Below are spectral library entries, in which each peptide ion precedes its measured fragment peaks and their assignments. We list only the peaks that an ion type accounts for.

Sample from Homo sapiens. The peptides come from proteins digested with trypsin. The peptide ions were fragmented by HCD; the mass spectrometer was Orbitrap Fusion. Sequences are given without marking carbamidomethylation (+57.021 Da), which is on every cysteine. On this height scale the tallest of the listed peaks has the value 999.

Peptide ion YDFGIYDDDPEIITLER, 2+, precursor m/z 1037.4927
"120.081","233" <imm(F)>
"136.076","396" <imm(Y)>
"175.118","102" <y1>
"205.097","42" <int. FG>
"227.101","64" <int. PE>
"251.102","50" <a2>
"263.101","34" <int. DF>
"279.098","170" <b2>
"304.164","38" <y2>
"318.182","39" <int. FGI>
"320.125","148" <int. DFG>
"340.189","37" <int. PEI>
"417.244","42" <y3>
"433.207","66" <int. DFGI>
"449.205","33" <int. GIYD>
"465.173","32" <b4-H2O>
"483.185","190" <b4>
"509.148","53" <int. YDDD>
"518.296","197" <y4>
"568.278","128" <a5>
"596.274","99" <b5>
"631.384","128" <y5>
"744.456","73" <y6>
"873.503","39" <y7>
"970.558","999" <y8>
"1085.589","207" <y9>
"1200.608","198" <y10>
"1315.639","241" <y11>
"1478.699","505" <y12>
"1591.801","42" <y13>
"1648.808","61" <y14>
Estimated confidence: 90%

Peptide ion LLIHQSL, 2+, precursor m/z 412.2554
"132.102","207" <y1>
"199.180","999" <a2>
"201.124","200" <y2-H2O>
"219.133","98" <y2>
"227.176","162" <b2>
"329.183","424" <y3-H2O>
"330.169","93" <y3-NH3>
"335.146","82" <int. HQS-H2O>
"347.194","170" <y3>
"353.156","95" <int. HQS>
"364.234","521" <int. LIH>
"379.209","591" <int. IHQ>
"466.241","303" <y4-H2O>
"467.231","107" <y4-NH3>
"477.318","89" <b4>
"484.252","577" <y4>
"492.292","134" <int. LIHQ>
"579.326","153" <y5-H2O>
"580.315","176" <y5-NH3>
"597.336","184" <y5>
"605.375","58" <b5>
"692.413","52" <b6>
"693.400","85" <y6-NH3>
"710.416","126" <y6>
Estimated confidence: 99%

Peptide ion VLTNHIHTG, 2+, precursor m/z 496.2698
"159.076","52" <y2-H2O>
"177.087","242" <y2>
"185.165","999" <a2>
"187.144","58" <int. LT-CO>
"213.160","323" <b2>
"215.139","43" <int. LT>
"216.098","35" <int. TN>
"223.156","38" <int. HI-CO>
"239.114","82" <int. HT>
"251.150","163" <int. HI>
"252.110","68" <int. NH>
"282.648","30" <y5++>
"296.135","289" <y3-H2O>
"314.146","392" <y3>
"314.208","44" <b3>
"330.664","33" <y6-H2O++>
"335.149","192" <int. TNH-H2O>
"339.669","36" <y6++>
"352.196","40" <int. IHT>
"353.157","469" <int. TNH>
"365.193","92" <int. NHI>
"381.191","96" <y7-H2O++>
"390.194","132" <y7++>
"408.229","40" <b7++>
"409.220","150" <y4-H2O>
"427.231","128" <y4>
"437.729","113" <y8-H2O++>
"446.735","118" <y8++>
"466.241","413" <int. LTNH>
"487.264","32" <prec-H2O++>
"502.256","50" <int. NHIH>
"537.314","78" <a5>
"546.276","67" <y5-H2O>
"547.294","42" <b5-H2O>
"564.290","168" <y5>
"565.308","159" <b5>
"761.370","257" <y7-H2O>
"762.359","137" <y7-NH3>
"779.380","500" <y7>
"787.460","26" <a7>
"815.453","39" <b7>
"874.454","73" <y8-H2O>
"892.468","116" <y8>
Estimated confidence: 99%

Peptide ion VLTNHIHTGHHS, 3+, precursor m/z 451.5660
"185.164","999" <a2>
"213.159","158" <b2>
"225.097","279" <y2-H2O>
"243.108","688" <y2>
"335.148","125" <int. TNH-H2O>
"353.154","648" <int. TNH>
"380.171","136" <y3>
"437.191","191" <y4>
"454.225","193" <y8-H2O++>
"466.243","268" <int. LTNH>
"520.239","148" <y9++>
"538.237","310" <y5>
"562.258","138" <y10-NH3++>
"570.769","139" <y10++>
"657.288","277" <y6-H2O>
"675.294","546" <y6>
"770.377","147" <y7-H2O>
"788.383","512" <y7>
"925.437","141" <y8>
Estimated confidence: 99%